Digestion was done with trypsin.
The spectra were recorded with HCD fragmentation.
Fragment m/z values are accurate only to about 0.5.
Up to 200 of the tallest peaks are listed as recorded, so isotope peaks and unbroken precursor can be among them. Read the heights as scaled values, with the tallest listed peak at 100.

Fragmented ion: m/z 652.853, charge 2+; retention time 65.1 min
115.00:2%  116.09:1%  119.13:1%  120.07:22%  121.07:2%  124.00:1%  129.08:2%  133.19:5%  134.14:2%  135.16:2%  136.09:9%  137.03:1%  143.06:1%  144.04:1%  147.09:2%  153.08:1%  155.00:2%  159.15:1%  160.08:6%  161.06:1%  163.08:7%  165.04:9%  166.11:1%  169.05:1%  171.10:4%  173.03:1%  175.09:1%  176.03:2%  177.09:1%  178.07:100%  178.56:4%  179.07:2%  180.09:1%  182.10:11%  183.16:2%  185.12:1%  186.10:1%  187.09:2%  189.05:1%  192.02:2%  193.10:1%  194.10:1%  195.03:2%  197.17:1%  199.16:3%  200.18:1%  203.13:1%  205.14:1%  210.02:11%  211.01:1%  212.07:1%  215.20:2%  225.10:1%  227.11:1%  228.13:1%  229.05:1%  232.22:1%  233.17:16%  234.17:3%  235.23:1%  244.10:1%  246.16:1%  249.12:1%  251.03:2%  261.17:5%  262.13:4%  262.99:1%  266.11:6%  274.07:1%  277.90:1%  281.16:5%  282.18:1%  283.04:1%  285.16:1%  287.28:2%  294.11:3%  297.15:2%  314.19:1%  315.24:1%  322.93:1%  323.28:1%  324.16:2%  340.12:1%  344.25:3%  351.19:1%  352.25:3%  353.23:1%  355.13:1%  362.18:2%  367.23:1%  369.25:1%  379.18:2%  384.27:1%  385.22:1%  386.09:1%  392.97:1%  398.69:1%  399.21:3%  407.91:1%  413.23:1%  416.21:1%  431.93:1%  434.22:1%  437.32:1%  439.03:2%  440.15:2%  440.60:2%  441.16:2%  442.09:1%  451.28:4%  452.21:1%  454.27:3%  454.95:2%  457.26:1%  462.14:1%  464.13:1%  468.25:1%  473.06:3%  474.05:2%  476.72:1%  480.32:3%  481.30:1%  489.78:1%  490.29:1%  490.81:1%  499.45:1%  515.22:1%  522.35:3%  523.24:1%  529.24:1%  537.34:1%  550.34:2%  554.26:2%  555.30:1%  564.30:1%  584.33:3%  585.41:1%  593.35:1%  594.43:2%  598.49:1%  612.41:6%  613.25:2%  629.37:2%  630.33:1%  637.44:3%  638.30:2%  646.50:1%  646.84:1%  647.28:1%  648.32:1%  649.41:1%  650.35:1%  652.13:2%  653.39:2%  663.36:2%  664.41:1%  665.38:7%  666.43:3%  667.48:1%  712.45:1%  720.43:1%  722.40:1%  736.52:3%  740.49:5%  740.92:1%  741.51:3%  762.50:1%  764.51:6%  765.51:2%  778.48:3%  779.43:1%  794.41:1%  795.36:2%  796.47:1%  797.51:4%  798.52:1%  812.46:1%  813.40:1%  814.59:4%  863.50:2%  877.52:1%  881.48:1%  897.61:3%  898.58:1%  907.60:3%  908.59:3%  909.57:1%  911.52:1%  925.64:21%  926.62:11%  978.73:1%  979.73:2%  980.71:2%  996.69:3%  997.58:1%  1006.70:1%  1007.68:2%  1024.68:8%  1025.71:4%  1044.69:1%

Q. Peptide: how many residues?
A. Its length is 11 residues.

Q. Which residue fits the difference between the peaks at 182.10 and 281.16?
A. A gap of 99.06 fits valine (V), residue mass 99.07.

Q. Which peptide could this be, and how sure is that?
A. FLTIHQGQVVY (secure)

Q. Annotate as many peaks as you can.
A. 182.10 is y1+; 281.16 is y2+; 261.17 is b2+; 612.41 is b5+; 740.49 is b6+; 797.51 is b7+; 925.64 is b8+; 1024.68 is b9+; 165.04 is y1-NH3+; 344.25 is b3-H2O+; 907.60 is b8-H2O+; 233.17 is a2+; 136.09 is imm Y; 613.25 is b5+ 13C; 798.52 is b7+ 13C; 926.62 is b8+ 13C; 1025.71 is b9+ 13C

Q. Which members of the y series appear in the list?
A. y1 and y2.